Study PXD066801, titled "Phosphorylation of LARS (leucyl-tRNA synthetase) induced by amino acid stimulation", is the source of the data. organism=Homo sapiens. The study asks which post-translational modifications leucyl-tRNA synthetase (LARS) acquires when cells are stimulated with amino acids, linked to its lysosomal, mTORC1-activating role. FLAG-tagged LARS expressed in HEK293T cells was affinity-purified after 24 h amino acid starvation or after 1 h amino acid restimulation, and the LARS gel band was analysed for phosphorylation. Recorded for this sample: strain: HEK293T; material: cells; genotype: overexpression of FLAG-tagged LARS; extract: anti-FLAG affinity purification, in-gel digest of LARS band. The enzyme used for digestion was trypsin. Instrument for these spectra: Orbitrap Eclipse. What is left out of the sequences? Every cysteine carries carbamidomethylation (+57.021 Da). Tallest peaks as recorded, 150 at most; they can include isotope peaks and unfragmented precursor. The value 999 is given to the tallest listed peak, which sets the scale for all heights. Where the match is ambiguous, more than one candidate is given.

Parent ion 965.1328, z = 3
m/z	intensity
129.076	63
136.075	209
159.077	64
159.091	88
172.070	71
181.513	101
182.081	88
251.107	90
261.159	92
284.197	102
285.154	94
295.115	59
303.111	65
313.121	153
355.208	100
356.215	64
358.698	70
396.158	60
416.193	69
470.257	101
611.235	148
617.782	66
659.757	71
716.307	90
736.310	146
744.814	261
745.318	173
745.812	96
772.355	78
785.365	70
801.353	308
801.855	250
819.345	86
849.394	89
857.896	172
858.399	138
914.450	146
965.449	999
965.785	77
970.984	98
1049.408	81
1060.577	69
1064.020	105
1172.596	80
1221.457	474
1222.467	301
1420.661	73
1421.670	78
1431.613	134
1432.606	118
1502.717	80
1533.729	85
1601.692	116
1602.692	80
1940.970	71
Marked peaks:
m/z 136.075: immonium Y
m/z 159.077: b2
m/z 172.070: int GN
m/z 182.081: y1
m/z 284.197: int IGL
m/z 285.154: int LGN
m/z 303.111: int GNM
m/z 313.121: y2
m/z 611.235: b11 2+
m/z 659.757: b12 2+
m/z 716.307: b13 2+
m/z 736.310: b14-NH3 2+
m/z 744.814: b14 2+
m/z 745.318: b14 2+ iso1
m/z 801.353: b15 2+
m/z 801.855: b15 2+ iso1
m/z 849.394: b16-NH3 2+
m/z 857.896: b16 2+
m/z 858.399: b16 2+ iso1
m/z 914.450: b17 2+
m/z 970.984: b18 2+
m/z 1049.408: b9
m/z 1064.020: b20 2+
m/z 1221.457: b11
m/z 1222.467: b11 iso1
m/z 1431.613: b13
m/z 1432.606: b13 iso1
m/z 1601.692: b15
m/z 1602.692: b15 iso1
m/z 1940.970: b18
Likeliest peptide: SANYCHTSQGDPIGLILLGEVALGNMY
Match probability: 0.99
PTMs: only the fixed ones
Molecular formula: C126H197N33O41S2
Matched intensity: 60%
Species: Homo sapiens